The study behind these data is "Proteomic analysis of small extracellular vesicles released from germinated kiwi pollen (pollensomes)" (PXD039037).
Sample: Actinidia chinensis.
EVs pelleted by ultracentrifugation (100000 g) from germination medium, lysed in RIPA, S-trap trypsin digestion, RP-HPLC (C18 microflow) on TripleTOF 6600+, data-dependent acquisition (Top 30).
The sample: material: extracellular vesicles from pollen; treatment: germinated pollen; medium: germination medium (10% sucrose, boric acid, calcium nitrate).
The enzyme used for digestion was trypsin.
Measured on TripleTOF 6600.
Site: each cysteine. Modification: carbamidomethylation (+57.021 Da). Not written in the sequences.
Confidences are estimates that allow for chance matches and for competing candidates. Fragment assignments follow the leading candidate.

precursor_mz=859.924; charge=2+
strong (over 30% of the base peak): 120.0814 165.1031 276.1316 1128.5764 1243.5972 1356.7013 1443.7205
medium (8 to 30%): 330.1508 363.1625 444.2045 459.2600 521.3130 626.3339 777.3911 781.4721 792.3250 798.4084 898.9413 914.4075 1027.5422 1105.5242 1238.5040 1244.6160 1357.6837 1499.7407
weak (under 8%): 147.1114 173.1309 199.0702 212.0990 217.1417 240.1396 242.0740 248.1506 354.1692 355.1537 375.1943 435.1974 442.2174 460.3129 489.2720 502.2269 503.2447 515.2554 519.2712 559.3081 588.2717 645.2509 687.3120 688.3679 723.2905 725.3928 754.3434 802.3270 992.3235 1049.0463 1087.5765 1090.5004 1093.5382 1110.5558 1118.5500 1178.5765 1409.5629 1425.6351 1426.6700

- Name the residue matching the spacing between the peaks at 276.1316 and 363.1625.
  The two peaks differ by 87.0309; this matches serine (S), residue mass 87.0320.

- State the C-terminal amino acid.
  The residue is lysine (K).

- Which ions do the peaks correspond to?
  [(1443.7205, "y12"), (1243.5972, "y10"), (120.0814, "imm F"), (276.1316, "b2"), (1356.7013, "y11"), (1128.5764, "y9"), (521.3130, "y4"), (363.1625, "b3"), (781.4721, "y6"), (1027.5422, "y8"), (777.3911, "y13-18(2+)"), (147.1114, "y1"), (1110.5558, "y9-18"), (1426.6700, "y12-17")]

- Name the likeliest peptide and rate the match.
  FQSIDTDMFLNFLK
Probability correct: 99%
Alternatives: none

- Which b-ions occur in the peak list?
  b2 and b3.

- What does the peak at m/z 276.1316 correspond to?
  m/z 276.1316: b2, the first 2 residues (FQ), charge 1+.